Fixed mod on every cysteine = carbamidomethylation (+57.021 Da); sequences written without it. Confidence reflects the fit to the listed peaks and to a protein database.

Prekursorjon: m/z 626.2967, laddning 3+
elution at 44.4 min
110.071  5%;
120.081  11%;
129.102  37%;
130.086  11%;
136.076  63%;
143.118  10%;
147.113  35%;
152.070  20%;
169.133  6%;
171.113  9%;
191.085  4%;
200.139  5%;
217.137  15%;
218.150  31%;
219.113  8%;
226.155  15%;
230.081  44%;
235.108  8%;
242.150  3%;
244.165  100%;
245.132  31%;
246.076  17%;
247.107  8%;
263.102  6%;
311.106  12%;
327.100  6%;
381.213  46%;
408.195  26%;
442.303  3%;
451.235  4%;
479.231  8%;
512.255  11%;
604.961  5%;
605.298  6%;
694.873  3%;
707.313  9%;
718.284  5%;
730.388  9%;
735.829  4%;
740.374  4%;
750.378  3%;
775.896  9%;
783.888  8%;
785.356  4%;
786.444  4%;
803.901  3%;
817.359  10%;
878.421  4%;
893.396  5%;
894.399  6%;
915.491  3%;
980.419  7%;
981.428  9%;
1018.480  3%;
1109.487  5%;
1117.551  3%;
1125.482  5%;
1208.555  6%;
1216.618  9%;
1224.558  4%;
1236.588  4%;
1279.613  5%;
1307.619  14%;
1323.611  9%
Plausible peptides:
#1 YM(diox)ACCLLYRGDVVPK (prob. 40%)
#2 none of these (prob. 60%)
Peak labels:
244.165  y2
136.076  imm Y
129.102  y1-18
147.113  y1
226.155  y2-18
130.086  y1-17
817.359  b13^2
775.896  y13^2
327.100  b2
740.374  y12^2
442.303  y4

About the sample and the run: Organisms in this study: Homo sapiens and Mus musculus. For digestion, trypsin was used. Fragmentation was done with HCD.